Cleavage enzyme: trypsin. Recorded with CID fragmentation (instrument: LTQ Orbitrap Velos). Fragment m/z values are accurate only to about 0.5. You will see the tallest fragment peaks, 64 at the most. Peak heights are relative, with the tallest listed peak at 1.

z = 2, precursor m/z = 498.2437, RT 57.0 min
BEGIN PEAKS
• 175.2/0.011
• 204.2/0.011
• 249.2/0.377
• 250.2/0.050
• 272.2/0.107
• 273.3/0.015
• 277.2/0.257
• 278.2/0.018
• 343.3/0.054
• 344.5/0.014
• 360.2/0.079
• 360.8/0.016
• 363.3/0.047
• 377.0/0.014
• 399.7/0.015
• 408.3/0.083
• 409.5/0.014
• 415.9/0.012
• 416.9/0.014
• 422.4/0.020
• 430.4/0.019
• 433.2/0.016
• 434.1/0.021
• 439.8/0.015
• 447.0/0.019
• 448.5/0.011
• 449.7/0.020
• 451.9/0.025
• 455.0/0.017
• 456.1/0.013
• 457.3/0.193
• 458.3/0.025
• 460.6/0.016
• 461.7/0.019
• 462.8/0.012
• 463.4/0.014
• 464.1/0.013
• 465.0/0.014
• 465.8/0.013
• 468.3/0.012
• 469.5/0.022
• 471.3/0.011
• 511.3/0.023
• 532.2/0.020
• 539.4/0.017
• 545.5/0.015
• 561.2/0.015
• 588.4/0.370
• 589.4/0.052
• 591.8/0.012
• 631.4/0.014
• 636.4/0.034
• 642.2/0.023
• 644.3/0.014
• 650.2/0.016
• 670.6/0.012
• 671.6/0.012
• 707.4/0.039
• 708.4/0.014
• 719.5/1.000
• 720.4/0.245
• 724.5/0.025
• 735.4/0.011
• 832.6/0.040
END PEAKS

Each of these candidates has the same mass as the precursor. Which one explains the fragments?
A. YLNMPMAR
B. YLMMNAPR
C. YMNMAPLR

Candidate B. Matched ions (b and y): 7 for A, 13 for B and 6 for C.

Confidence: 99%
Peak assignments: 719.5 y(6), 249.2 a(2), 588.4 y(5), 277.2 b(2), 720.4 y(6) isotope, 457.3 y(4), 272.2 y(2), 408.3 b(3), 360.2 y(6)^2, 343.3 y(3), 589.4 y(5) isotope, 832.6 y(7), 707.4 b(6)-17, 636.4 b(5)-17, 724.5 b(6), 458.3 y(4) isotope, 511.3 a(4), 708.4 b(6)-17 isotope